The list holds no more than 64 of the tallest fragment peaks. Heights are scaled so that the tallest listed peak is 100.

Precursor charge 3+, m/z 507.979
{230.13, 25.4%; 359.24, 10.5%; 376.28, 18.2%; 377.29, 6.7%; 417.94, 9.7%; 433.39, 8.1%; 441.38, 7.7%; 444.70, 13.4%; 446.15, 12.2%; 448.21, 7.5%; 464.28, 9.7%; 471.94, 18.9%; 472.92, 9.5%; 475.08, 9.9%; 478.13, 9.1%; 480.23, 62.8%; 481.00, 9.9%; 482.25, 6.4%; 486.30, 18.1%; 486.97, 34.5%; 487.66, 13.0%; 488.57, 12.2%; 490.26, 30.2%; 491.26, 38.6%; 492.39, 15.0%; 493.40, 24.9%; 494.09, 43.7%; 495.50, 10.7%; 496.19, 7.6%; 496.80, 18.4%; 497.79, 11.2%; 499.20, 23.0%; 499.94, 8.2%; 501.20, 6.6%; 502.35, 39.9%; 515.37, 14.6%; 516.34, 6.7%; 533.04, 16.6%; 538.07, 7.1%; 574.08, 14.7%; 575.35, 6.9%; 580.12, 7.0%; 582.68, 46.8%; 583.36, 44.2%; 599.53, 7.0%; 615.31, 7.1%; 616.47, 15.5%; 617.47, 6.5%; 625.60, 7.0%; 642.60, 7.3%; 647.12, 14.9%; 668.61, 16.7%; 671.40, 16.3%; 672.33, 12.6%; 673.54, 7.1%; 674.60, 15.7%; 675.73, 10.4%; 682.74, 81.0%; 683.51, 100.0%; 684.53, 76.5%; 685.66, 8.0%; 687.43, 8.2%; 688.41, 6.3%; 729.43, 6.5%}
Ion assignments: y1 = 376.28, y8^2+ = 533.04, y9^2+ = 582.68, b1 = 359.24, b5 = 671.40, y4-NH3 = 687.43, b8-H2O^2+ = 486.97, b3 or y2-NH3 = 515.37, prec-H2O^3+ = 502.35, y1 M+1 = 377.29
Matches:
  [TMT6plex]-EVGVGFATRK[TMT6plex] | almost certain, 98%
Modified residues: a TMT 6/10/11-plex tag on the N-terminus and a TMT 6/10/11-plex tag on K10; Monoisotopic mass: 1520.9081 Da; Cleavages seen: 4 of 9; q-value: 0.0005; Protein: Fatty acid-binding protein, adipocyte (Fabp4, P04117); Residues: 23-32; Organism: Mus musculus; Residues the ladder does not order: G3-G5, F6-R9

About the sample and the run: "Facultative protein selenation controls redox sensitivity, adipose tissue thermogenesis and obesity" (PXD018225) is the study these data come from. The sample material stems from Mus musculus. The digesting enzyme was trypsin. The instrument in this experiment was LTQ Orbitrap Velos; ions were fragmented by CID. Fragment m/z values are accurate only to about 0.5.